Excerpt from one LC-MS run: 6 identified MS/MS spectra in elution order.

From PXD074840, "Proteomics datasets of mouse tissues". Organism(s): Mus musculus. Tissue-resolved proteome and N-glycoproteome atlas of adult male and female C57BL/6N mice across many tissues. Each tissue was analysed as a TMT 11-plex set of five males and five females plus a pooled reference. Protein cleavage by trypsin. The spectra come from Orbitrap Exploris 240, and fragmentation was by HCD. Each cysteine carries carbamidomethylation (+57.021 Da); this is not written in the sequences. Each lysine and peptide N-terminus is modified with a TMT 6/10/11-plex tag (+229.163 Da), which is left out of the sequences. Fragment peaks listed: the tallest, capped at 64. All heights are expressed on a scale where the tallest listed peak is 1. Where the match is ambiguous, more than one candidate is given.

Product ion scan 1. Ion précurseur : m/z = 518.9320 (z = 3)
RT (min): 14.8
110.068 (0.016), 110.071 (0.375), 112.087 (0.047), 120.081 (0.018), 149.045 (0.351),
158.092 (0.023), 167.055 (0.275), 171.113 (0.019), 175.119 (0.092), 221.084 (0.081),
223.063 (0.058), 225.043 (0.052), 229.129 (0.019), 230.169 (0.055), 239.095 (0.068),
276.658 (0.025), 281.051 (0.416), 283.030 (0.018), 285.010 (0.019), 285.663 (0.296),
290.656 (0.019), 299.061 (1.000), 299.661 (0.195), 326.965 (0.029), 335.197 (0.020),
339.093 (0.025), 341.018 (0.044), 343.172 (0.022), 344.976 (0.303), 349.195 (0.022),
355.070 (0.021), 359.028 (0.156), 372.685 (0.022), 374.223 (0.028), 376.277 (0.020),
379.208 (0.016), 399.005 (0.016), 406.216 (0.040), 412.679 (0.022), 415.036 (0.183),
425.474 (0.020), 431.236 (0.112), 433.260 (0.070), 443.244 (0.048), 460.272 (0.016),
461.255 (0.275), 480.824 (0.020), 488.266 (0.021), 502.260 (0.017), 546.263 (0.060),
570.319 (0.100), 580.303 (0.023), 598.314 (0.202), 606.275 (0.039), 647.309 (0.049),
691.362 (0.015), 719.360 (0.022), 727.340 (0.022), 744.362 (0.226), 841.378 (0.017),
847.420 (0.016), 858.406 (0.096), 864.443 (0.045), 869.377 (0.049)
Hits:
- GSSHVNPTDANAR (confident)
Peak annotations:
m/z 110.071: immonium H
m/z 112.087: immonium R-NH3
m/z 158.092: y_1-NH3+
m/z 175.119: y_1+
m/z 229.129: y_2-NH3+
m/z 230.169: tag ion
m/z 290.656: b_4-H2O++
m/z 299.661: b_4++
m/z 343.172: y_3-NH3+
m/z 349.195: b_5++
m/z 372.685: y_7++
m/z 374.223: b_2+
m/z 406.216: b_6++
m/z 431.236: y_4+
m/z 433.260: a_3+
m/z 443.244: b_3-H2O+
m/z 461.255: b_3+
m/z 546.263: y_5+
m/z 570.319: a_4+
m/z 580.303: b_4-H2O+
m/z 598.314: b_4+
m/z 647.309: y_6+
m/z 727.340: y_7-NH3+
m/z 744.362: y_7+
m/z 841.378: y_8-NH3+
m/z 858.406: y_8+

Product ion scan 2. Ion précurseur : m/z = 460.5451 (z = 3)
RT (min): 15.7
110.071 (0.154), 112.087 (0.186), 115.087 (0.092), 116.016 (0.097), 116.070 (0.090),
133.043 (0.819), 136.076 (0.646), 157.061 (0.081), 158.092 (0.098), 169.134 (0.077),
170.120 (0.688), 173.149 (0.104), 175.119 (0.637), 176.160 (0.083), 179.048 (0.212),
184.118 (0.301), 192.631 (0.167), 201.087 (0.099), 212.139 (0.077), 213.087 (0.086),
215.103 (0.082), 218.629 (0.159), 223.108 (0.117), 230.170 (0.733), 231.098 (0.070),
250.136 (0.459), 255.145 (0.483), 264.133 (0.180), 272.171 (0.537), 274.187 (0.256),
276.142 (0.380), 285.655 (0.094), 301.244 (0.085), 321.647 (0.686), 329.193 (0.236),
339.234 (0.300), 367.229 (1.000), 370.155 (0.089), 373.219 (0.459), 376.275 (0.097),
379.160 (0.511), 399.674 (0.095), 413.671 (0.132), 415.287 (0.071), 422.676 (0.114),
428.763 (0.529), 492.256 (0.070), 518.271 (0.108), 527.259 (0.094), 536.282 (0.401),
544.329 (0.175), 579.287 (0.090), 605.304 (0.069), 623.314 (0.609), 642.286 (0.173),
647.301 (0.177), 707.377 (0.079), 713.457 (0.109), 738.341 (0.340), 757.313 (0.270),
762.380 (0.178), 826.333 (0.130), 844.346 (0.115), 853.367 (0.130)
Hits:
- HCDDSYTPR (confident)
Peak annotations:
m/z 110.071: immonium H
m/z 112.087: immonium R-NH3
m/z 133.043: immonium C(cam)
m/z 136.076: immonium Y
m/z 158.092: y_1-NH3+
m/z 175.119: y_1+
m/z 184.118: b_1++
m/z 230.170: tag ion
m/z 255.145: y_2-NH3+
m/z 264.133: b_2++
m/z 272.171: y_2+
m/z 321.647: b_3++
m/z 339.234: a_1+
m/z 367.229: b_1+
m/z 370.155: b_4-H2O++
m/z 373.219: y_3+
m/z 379.160: b_4++
m/z 413.671: b_5-H2O++
m/z 422.676: b_5++
m/z 518.271: y_4-H2O+
m/z 527.259: b_2+
m/z 536.282: y_4+
m/z 605.304: y_5-H2O+
m/z 623.314: y_5+
m/z 642.286: b_3+
m/z 738.341: y_6+
m/z 757.313: b_4+
m/z 826.333: b_5-H2O+
m/z 844.346: b_5+
m/z 853.367: y_7+

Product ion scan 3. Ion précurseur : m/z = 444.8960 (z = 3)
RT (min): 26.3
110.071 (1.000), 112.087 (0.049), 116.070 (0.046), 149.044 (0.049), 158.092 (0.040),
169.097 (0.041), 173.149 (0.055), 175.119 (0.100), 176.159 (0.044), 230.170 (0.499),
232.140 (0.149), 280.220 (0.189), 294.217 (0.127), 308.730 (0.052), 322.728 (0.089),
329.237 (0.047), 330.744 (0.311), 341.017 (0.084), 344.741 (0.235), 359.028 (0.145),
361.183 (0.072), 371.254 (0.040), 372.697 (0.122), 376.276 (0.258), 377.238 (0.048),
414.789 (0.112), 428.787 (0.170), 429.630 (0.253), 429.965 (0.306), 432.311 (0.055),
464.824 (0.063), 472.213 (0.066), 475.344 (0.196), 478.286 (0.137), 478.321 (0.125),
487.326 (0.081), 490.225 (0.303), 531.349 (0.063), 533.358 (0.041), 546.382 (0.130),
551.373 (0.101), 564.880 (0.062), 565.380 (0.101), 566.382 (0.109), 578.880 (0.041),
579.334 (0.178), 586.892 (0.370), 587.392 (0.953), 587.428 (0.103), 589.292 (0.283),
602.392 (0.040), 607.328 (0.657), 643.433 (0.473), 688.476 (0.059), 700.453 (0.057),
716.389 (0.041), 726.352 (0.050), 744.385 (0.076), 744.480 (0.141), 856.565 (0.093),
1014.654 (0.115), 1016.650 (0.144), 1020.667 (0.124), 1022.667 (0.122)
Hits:
- FTEHVEEGR (confident)
Peak annotations:
m/z 110.071: immonium H
m/z 112.087: immonium R-NH3
m/z 158.092: y_1-NH3+
m/z 175.119: y_1+
m/z 230.170: tag ion
m/z 232.140: y_2+
m/z 361.183: y_3+
m/z 372.697: b_4++
m/z 377.238: b_1+
m/z 472.213: y_4-H2O+
m/z 478.286: b_2+
m/z 490.225: y_4+
m/z 579.334: a_3+
m/z 589.292: y_5+
m/z 607.328: b_3+
m/z 716.389: a_4+
m/z 726.352: y_6+
m/z 744.385: b_4+

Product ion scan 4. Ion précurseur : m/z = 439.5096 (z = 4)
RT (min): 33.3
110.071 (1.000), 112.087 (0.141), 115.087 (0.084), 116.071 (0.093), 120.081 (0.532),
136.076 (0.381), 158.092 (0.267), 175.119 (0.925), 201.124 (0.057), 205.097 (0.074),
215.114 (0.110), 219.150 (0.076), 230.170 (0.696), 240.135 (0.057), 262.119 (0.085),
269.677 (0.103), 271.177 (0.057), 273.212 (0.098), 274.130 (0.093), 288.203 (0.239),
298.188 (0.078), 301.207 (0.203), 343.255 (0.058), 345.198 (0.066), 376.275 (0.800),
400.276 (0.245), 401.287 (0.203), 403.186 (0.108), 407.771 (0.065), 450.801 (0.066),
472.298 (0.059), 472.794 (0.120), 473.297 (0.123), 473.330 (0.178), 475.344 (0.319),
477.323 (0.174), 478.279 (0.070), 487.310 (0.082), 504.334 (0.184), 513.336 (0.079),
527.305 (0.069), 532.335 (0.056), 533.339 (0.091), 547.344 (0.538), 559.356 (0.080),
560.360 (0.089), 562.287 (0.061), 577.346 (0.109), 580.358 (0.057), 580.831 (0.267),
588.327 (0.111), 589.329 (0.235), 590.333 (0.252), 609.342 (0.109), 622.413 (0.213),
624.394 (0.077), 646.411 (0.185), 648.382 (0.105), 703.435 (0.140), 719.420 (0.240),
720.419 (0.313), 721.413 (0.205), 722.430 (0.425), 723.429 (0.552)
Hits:
- IEKDTDGHLIR (confident)
Peak annotations:
m/z 110.071: immonium H
m/z 112.087: immonium R-NH3
m/z 158.092: y_1-NH3+
m/z 175.119: y_1+
m/z 230.170: tag ion
m/z 269.677: y_4++
m/z 271.177: y_2-NH3+
m/z 288.203: y_2+
m/z 298.188: y_5++
m/z 343.255: b_1+
m/z 401.287: y_3+
m/z 472.298: b_2+
m/z 472.794: b_4++
m/z 473.297: b_4++ M+1
m/z 580.831: b_6++
m/z 609.342: b_7++

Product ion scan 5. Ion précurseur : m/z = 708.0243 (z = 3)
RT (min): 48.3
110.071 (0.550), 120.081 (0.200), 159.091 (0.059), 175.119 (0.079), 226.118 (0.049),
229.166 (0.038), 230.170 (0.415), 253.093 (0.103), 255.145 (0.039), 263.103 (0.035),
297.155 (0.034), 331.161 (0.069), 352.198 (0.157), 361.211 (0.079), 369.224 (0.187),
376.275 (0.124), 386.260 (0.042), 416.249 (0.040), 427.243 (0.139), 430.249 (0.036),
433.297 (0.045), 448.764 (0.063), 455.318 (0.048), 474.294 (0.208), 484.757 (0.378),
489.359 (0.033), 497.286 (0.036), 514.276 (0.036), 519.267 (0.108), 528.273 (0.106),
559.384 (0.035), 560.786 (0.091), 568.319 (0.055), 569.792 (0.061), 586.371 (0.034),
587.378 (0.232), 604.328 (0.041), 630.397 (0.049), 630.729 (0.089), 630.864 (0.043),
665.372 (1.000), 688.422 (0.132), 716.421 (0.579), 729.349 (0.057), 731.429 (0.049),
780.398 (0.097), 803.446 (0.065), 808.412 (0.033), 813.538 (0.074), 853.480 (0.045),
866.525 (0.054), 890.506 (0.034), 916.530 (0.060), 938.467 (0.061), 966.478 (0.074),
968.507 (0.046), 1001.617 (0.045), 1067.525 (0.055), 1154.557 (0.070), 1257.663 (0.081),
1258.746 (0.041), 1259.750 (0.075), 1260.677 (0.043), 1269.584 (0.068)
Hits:
- MLIEHDSTWDPAQPPR (confident)
Peak annotations:
m/z 110.071: immonium H
m/z 159.091: immonium W
m/z 175.119: y_1+
m/z 226.118: internal QP
m/z 230.170: tag ion
m/z 253.093: internal HD
m/z 255.145: y_2-NH3+
m/z 297.155: internal PAQ
m/z 352.198: y_3-NH3+
m/z 361.211: b_1+
m/z 369.224: y_3+
m/z 427.243: b_5++
m/z 474.294: b_2+
m/z 484.757: b_6++
m/z 497.286: y_4+
m/z 519.267: b_7-H2O++
m/z 528.273: b_7++
m/z 559.384: a_3+
m/z 568.319: y_5+
m/z 569.792: b_8-H2O++
m/z 587.378: b_3+
m/z 665.372: y_6+
m/z 688.422: a_4+
m/z 716.421: b_4+
m/z 729.349: b_10++
m/z 780.398: y_7+
m/z 853.480: b_5+
m/z 966.478: y_8+
m/z 968.507: b_6+
m/z 1067.525: y_9+
m/z 1154.557: y_10+
m/z 1269.584: y_11+

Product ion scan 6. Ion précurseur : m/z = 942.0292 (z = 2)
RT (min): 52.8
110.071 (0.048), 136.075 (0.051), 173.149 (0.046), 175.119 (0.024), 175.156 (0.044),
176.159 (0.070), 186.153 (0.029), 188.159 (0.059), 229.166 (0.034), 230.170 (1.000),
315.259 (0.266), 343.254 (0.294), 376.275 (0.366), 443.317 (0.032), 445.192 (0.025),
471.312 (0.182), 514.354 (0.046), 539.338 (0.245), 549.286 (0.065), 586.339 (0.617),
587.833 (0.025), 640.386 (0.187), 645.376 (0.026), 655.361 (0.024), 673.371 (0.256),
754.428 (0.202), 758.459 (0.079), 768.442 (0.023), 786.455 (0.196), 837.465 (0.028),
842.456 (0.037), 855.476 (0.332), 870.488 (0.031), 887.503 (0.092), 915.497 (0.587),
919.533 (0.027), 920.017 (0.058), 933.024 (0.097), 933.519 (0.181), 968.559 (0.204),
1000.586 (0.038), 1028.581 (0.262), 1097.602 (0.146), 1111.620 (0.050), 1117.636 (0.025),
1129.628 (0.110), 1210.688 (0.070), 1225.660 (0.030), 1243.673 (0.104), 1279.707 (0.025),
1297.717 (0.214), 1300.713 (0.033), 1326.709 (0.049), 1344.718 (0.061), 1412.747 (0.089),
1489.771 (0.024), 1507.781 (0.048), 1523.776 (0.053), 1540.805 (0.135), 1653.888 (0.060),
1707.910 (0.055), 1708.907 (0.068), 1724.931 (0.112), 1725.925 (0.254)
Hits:
- IQDSLEITNTYK (confident)
Peak annotations:
m/z 136.075: immonium Y
m/z 230.170: tag ion
m/z 315.259: a_1+
m/z 343.254: b_1+
m/z 376.275: y_1+
m/z 443.317: a_2+
m/z 445.192: internal DSLE
m/z 471.312: b_2+
m/z 539.338: y_2+
m/z 586.339: b_3+
m/z 640.386: y_3+
m/z 645.376: a_4+
m/z 655.361: b_4-H2O+
m/z 673.371: b_4+
m/z 754.428: y_4+
m/z 758.459: a_5+
m/z 768.442: b_5-H2O+
m/z 786.455: b_5+
m/z 837.465: y_5-H2O+
m/z 855.476: y_5+
m/z 887.503: a_6+
m/z 915.497: b_6+
m/z 933.024: parent-H2O++
m/z 933.519: parent-NH3++
m/z 968.559: y_6+
m/z 1000.586: a_7+
m/z 1028.581: b_7+
m/z 1097.602: y_7+
m/z 1111.620: b_8-H2O+
m/z 1129.628: b_8+
m/z 1210.688: y_8+
m/z 1225.660: b_9-H2O+
m/z 1243.673: b_9+
m/z 1279.707: y_9-H2O+
m/z 1297.717: y_9+
m/z 1326.709: b_10-H2O+
m/z 1344.718: b_10+
m/z 1412.747: y_10+
m/z 1489.771: b_11-H2O+
m/z 1507.781: b_11+
m/z 1523.776: y_11-NH3+
m/z 1540.805: y_11+